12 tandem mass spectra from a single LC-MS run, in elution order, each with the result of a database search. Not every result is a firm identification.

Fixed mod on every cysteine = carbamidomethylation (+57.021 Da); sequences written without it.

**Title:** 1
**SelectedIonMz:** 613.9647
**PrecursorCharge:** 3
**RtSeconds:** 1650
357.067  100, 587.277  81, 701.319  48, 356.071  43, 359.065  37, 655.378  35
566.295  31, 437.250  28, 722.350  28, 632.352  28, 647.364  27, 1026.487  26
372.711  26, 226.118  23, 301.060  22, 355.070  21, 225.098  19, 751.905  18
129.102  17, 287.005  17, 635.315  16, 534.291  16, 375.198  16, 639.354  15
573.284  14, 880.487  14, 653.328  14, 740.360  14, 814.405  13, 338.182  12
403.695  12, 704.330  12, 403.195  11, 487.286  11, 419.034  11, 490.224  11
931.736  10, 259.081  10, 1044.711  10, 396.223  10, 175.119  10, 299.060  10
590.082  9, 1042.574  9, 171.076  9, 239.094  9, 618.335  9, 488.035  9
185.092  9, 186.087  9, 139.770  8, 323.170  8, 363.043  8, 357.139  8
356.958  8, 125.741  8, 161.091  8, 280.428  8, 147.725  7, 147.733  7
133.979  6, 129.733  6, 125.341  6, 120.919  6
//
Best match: HSLVESSTGQINPDNNK (0.99)
Matched intensity: 33%
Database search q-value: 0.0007
Neutral mass: 1838.872 Da
Peak identities:
129.102	y1-18
225.098	b2
338.182	b3
375.198	y3
437.250	b4
490.224	y4
566.295	b5
587.277	y5
635.315	b6-18
653.328	b6
701.319	y6
722.350	b7-18
740.360	b7
814.405	y7
1026.487	b10

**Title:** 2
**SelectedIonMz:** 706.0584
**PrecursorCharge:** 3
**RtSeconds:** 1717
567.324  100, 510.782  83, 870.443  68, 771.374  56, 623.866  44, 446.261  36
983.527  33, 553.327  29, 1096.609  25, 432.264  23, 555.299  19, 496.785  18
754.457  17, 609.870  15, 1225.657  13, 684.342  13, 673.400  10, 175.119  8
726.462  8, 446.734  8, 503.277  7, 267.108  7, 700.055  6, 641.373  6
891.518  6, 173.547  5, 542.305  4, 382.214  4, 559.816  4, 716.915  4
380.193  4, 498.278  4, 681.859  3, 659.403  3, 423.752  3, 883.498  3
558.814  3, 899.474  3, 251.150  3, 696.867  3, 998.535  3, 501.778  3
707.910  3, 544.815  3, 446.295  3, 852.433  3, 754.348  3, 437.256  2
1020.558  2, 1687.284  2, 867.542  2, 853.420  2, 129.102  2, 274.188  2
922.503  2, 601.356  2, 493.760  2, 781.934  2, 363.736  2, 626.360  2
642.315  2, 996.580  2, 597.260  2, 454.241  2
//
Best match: KRQEVIHELIVSEGSHVR (0.99)
Matched intensity: 79%
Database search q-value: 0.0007
Neutral mass: 2115.153 Da
Peak identities:
175.119	y1
251.150	int. IH
267.108	int. HE
274.188	y2
380.193	int. IHE
437.256	b7-18^2
446.261	b7^2
498.278	y4
501.778	b8-18^2
510.782	b8^2
542.305	b4
555.299	y5
558.814	b9-17^2
567.324	b9^2
623.866	b10^2
641.373	b5
673.400	b11^2
681.859	y12^2
684.342	y6
700.055	parent-18^3
707.910	b12-18^2
716.915	b12^2
726.462	a6
754.348	y7-17
754.457	b6
771.374	y7
852.433	y8-18
853.420	y8-17
870.443	y8
891.518	b7
983.527	y9
1020.558	b8
1096.609	y10
1225.657	y11

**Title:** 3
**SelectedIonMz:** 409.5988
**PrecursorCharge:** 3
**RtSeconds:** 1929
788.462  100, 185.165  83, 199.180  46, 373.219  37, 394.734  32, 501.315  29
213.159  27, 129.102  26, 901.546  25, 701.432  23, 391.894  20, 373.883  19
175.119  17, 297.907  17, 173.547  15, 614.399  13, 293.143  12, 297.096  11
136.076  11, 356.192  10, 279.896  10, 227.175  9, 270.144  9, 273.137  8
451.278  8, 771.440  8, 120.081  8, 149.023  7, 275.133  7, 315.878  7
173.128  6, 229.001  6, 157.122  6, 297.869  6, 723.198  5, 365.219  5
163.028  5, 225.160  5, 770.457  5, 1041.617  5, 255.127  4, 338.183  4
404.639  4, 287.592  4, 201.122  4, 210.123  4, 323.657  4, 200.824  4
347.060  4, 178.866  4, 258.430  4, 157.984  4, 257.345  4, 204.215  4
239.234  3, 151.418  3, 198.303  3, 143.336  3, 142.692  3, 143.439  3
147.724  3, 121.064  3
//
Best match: IVIISSIKPTR (0.99)
Matched intensity: 61%
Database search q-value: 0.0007
Neutral mass: 1225.775 Da
Peak identities:
173.128	int. IS-28
175.119	y1
185.165	a2
199.180	int. II-28
201.122	int. IS
213.159	b2
227.175	int. II
356.192	y3-17
373.219	y3
394.734	y7^2
451.278	y8^2
501.315	y4
614.399	y5
701.432	y6
770.457	y7-18
771.440	y7-17
788.462	y7
901.546	y8

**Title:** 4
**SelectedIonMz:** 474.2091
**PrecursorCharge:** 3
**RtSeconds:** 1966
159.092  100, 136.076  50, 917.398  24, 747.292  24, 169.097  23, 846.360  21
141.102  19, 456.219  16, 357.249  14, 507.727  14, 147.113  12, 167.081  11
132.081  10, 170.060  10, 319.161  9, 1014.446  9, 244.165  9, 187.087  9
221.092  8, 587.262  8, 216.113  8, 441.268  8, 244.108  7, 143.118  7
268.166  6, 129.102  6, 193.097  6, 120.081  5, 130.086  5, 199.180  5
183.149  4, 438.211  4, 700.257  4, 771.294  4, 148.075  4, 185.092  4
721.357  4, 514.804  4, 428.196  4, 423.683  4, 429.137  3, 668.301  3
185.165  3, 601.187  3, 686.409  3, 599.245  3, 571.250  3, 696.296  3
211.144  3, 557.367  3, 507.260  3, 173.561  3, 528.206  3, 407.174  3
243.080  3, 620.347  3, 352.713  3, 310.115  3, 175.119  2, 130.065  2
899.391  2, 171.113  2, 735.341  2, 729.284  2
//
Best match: YGWPAVCMHGDK (0.99)
Matched intensity: 73%
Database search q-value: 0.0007
Neutral mass: 1419.605 Da
Peak identities:
129.102	y1-18
130.086	y1-17
136.076	imm(Y)
141.102	int. PA-28
143.118	int. AV-28
147.113	y1
159.092	imm(W)
169.097	int. PA
171.113	int. AV
193.097	a2
216.113	int. GW-28
221.092	b2
244.108	int. GW
268.166	int. PAV
310.115	int. HGD
319.161	y3
407.174	b3
423.683	y7^2
428.196	int. PAVC
429.137	int. CMH
438.211	y4-18
456.219	y4
507.727	y9^2
528.206	int. VCMH
587.262	y5
696.296	int. PAVCMH
729.284	y6-18
747.292	y6
846.360	y7
899.391	y8-18
917.398	y8
1014.446	y9

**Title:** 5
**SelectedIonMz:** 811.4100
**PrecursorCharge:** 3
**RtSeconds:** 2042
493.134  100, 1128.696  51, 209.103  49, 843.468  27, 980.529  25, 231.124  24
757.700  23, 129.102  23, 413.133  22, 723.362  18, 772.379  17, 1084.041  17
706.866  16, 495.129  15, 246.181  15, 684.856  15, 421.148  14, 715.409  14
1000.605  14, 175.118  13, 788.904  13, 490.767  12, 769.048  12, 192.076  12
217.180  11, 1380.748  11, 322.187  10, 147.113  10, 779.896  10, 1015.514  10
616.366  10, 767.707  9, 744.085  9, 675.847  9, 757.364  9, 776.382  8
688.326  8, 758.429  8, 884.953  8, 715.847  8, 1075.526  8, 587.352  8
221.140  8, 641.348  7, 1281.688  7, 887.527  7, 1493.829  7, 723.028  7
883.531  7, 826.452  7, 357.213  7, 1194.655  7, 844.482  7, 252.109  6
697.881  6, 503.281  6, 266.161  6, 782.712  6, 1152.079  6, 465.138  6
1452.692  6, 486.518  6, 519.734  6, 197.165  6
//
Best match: KHHNFMQDLSTLHQQVEAIR (0.99)
Matched intensity: 25%
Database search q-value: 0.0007
Neutral mass: 2431.208 Da
Peak identities:
175.118	y1
266.161	b2
490.767	y8^2
519.734	b8^2
587.352	y5
641.348	y11^2
697.881	y12^2
715.409	y6
723.028	y18^3
723.362	y18^3+i
826.452	y7-17
843.468	y7
884.953	y15^2
980.529	y8
1015.514	y17^2
1075.526	y18-17^2
1084.041	y18^2
1194.655	y10
1281.688	y11
1452.692	b12

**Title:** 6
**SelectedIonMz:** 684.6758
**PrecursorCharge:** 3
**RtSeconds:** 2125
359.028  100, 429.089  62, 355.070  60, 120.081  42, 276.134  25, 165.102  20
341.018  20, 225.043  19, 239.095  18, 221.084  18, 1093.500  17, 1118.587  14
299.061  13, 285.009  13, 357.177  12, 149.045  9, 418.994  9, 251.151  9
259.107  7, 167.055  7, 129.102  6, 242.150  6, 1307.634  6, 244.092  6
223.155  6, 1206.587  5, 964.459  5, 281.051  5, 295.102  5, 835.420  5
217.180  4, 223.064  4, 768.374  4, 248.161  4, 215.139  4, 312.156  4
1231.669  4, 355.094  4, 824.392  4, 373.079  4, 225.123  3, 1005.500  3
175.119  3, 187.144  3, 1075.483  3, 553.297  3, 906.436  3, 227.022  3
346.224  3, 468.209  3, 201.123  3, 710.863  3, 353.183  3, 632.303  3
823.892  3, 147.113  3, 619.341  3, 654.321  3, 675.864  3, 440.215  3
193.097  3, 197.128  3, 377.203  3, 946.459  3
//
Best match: FQIQDITIEETDNKETK (0.99)
Matched intensity: 25%
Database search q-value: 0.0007
Neutral mass: 2051.006 Da
Peak identities:
120.081	imm(F)
129.102	y1-18
147.113	y1
248.161	y2
259.107	b2-17
276.134	b2
357.177	int. IQD
377.203	y3
619.341	y5
632.303	b5
654.321	y11^2
710.863	y12^2
768.374	y13^2
823.892	y14-17^2
824.392	y14-17^2+i
835.420	y7
964.459	y8
1075.483	y9-18
1093.500	y9
1206.587	y10
1307.634	y11

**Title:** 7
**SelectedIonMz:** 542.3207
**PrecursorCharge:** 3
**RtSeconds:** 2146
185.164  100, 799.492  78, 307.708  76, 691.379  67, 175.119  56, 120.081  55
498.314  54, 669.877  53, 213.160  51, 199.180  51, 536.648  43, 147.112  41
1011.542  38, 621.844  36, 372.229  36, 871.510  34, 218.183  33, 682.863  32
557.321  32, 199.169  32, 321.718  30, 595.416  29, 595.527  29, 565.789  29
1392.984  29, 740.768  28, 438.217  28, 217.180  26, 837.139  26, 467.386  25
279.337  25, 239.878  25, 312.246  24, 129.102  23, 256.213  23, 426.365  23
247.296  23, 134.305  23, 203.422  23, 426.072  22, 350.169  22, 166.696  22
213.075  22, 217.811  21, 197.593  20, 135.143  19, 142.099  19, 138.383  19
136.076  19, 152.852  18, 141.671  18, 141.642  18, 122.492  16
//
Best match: LIRELQEEVARLR (0.90)
Matched intensity: 28%
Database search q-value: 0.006
Neutral mass: 1623.940 Da
Peak identities:
175.119	y1
199.180	a2
307.708	y5^2
372.229	y6^2
498.314	y4-17
536.648	parent-17^3
557.321	y9^2
621.844	y10^2
691.379	y11-17^2
1011.542	b8

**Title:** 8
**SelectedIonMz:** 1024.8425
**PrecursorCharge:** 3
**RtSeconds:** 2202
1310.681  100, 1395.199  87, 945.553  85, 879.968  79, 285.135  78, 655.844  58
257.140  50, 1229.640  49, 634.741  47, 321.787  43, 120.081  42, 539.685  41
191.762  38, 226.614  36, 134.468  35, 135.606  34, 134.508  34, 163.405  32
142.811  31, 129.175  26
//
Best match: HFNESETLDQLPLTHPEHFSTPVIAGR (0.60); or anything else (0.40)
Neutral mass: 3071.506 Da
Peak identities:
120.081	imm(F)
257.140	a2
285.135	b2
655.844	y12^2
879.968	y16^2
1229.640	y22^2
1310.681	y12

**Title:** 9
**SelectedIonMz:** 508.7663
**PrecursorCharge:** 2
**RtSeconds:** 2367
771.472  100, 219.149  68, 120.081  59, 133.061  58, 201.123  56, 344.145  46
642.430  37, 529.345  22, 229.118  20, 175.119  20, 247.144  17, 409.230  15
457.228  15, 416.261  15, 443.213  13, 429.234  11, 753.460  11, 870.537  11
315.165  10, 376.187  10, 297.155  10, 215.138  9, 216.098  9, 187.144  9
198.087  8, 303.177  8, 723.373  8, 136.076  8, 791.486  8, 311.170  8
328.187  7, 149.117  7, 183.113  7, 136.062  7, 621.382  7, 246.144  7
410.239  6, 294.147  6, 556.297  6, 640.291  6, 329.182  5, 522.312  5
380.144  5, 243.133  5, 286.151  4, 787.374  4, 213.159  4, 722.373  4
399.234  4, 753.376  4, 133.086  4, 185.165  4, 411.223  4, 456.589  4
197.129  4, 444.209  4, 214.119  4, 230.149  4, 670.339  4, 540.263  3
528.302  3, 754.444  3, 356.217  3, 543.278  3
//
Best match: IDDIVNTLN (0.99)
Matched intensity: 33%
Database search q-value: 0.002
Neutral mass: 1015.518 Da
Peak identities:
133.061	y1
201.123	a2
229.118	b2
246.144	y2
297.155	int. VNT-18
315.165	int. VNT
328.187	int. DIV
329.182	y3-18
344.145	b3
429.234	a4
443.213	int. DDIV
444.209	y4-17
457.228	b4
528.302	a5
543.278	y5-17
556.297	b5
670.339	b6
753.376	b7-18

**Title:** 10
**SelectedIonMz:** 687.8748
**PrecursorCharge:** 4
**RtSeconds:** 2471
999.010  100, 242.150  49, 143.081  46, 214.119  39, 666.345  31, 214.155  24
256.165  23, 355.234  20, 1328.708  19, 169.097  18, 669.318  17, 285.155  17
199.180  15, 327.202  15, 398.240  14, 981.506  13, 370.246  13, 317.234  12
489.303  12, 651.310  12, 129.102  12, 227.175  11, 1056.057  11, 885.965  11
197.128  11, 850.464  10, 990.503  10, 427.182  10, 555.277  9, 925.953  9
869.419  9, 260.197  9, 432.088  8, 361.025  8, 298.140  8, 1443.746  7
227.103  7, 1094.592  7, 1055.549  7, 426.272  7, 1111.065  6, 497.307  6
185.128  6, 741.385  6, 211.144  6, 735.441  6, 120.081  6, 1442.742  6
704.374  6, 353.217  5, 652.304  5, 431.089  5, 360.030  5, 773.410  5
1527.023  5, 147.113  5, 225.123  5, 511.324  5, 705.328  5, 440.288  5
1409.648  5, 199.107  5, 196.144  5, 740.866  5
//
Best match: AAAALLQIPEAEKNPHLMDFVTQIK (0.99)
Matched intensity: 80%
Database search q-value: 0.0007
Neutral mass: 2747.470 Da
Peak identities:
120.081	imm(F)
129.102	y1-18
143.081	b2
147.113	y1
185.128	int. AL
199.107	int. PE-28
199.180	int. LL-28
211.144	int. IP
214.119	b3
214.155	int. LQ-28
227.103	int. PE
227.175	int. LL
242.150	int. LQ
256.165	int. AAL
260.197	y2
285.155	b4
298.140	int. PEA
327.202	int. AAAL
355.234	int. LLQ
370.246	y3-18
398.240	b5
426.272	int. ALLQ
427.182	int. PEAE
489.303	y4
511.324	b6
555.277	int. PEAEK
666.345	y17^3
669.318	int. PEAEKN
735.441	y6
850.464	y7
885.965	y15^2
981.506	y8
990.503	y17-17^2
999.010	y17^2
1055.549	y18^2
1056.057	y18^2+i
1094.592	y9
1111.065	y19-17^2
1328.708	y11
1442.742	y12
1443.746	y12+i

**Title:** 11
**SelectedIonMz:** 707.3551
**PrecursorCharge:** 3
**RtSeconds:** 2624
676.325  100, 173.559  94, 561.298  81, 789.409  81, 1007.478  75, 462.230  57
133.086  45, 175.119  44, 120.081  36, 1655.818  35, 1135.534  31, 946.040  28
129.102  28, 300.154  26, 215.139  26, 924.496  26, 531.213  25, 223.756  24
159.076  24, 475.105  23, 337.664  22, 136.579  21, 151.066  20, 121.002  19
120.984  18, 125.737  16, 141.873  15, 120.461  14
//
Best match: DAIQTIETIQSMIDVSAER (0.90)
Matched intensity: 52%
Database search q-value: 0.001
Neutral mass: 2119.043 Da
Peak identities:
159.076	a2
175.119	y1
215.139	int. TI
300.154	b3
462.230	y4
561.298	y5
676.325	y6
789.409	y7
1007.478	y9
1135.534	y10

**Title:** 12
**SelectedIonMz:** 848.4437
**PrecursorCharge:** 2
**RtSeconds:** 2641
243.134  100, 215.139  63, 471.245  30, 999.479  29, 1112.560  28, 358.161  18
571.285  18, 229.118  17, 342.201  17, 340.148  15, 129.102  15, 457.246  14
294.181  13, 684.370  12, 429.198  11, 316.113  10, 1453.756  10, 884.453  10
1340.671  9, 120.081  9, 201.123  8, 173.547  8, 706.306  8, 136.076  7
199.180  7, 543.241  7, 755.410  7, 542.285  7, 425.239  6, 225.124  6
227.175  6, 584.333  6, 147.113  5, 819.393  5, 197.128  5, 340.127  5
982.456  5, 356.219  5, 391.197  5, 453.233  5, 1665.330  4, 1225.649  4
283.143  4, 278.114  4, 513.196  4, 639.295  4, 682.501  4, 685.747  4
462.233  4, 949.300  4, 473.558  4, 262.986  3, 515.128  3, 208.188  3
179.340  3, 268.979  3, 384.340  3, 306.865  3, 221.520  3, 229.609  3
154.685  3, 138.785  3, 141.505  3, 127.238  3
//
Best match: IELDIIDEALNYFK (0.99)
Matched intensity: 81%
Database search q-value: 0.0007
Neutral mass: 1694.873 Da
Peak identities:
120.081	imm(F)
129.102	y1-18
136.076	imm(Y)
147.113	y1
199.180	int. II-28
201.123	int. LD-28
215.139	a2
225.124	b2-18
227.175	int. II
229.118	int. LD
243.134	b2
278.114	int. NY
294.181	y2
316.113	int. DEA
340.148	int. ELD-18
342.201	int. LDI
356.219	b3
358.161	int. ELD
391.197	int. LNY
429.198	int. IDEA
453.233	b4-18
457.246	y3
462.233	int. ALNY
471.245	b4
571.285	y4
584.333	b5
684.370	y5
755.410	y6
884.453	y7
982.456	y8-17
999.479	y8
1112.560	y9
1225.649	y10
1340.671	y11
1453.756	y12

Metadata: Proteins were subjected to digestion with trypsin. Instrument for these spectra: Orbitrap Fusion.